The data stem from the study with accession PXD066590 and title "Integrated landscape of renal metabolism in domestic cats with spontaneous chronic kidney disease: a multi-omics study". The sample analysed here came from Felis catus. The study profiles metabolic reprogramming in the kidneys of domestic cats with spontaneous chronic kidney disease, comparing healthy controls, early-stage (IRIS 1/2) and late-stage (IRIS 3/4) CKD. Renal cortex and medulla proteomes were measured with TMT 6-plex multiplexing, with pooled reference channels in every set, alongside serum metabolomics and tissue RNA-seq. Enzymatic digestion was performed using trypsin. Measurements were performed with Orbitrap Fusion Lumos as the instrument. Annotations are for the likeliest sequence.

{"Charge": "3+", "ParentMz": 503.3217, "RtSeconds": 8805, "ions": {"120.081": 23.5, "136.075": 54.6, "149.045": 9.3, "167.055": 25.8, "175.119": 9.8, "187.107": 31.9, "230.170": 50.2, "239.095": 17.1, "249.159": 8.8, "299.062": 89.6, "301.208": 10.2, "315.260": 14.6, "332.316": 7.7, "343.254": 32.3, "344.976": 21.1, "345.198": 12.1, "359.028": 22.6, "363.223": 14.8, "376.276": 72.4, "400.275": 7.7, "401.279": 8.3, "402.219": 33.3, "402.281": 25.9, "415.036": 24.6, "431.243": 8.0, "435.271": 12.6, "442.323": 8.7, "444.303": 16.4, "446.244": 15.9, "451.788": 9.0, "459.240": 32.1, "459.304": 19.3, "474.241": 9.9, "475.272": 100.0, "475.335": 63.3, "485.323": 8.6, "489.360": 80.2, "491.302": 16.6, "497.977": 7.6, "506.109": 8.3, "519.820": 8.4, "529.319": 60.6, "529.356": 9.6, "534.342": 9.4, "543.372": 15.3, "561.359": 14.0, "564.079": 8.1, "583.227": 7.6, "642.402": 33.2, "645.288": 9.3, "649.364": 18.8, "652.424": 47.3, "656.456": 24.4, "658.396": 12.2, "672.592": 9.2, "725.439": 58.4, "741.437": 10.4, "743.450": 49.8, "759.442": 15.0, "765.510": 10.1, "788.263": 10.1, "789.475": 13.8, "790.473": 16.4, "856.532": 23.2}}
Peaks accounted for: 136.075 is imm Y; 230.170 is intact tag; 301.208 is b1; 376.276 is y1; 489.360 is y2; 529.319 is b3; 642.402 is b4; 652.424 is y3; 725.439 is b5-H2O; 743.450 is b5; 765.510 is y4; 856.532 is b6
Top hit: [+229.1629]-ALDLTLYLK[+229.1629]
Certainty: very strong
Mods: a TMT 6/10/11-plex tag on the N-terminus and a TMT 6/10/11-plex tag on K9 | Chemical formula: C66[13C]8H124N12[15N]2O18 | Explained intensity: 36% | Cleavages seen: 7 of 8 | Protein's organism: Felis catus | Neutral mass: 1506.943 Da